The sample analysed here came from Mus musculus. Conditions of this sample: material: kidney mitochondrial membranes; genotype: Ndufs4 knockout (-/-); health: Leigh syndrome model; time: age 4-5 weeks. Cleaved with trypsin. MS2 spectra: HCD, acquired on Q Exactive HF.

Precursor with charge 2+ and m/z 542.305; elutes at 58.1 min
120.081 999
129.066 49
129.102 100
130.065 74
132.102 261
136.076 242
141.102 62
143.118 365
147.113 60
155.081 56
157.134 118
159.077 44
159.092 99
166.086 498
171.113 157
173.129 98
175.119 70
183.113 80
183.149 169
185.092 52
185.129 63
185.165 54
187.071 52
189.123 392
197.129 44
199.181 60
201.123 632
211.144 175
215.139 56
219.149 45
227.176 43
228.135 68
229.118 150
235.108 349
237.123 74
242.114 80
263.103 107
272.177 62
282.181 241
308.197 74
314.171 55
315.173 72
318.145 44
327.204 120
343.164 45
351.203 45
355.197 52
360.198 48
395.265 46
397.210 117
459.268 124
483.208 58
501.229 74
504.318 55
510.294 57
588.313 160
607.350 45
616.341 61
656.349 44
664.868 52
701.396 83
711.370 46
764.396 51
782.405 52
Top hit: DLGGSAPLAIGL - 0.99
Mods: none
Calculated mass: 1082.5972 Da
Matched intensity: 27%
Protein's organism: Mus musculus
Neutral mass: 1082.595 Da
Annotation: {"y1": 132.102, "y2-H2O": 171.113, "y2": 189.123, "a2": 201.123, "internal LGG": 228.135, "b2": 229.118, "internal APL": 282.181, "b4": 343.164, "internal PLAI": 395.265, "b6": 501.229, "b8": 711.370, "b9-H2O": 764.396, "b9": 782.405}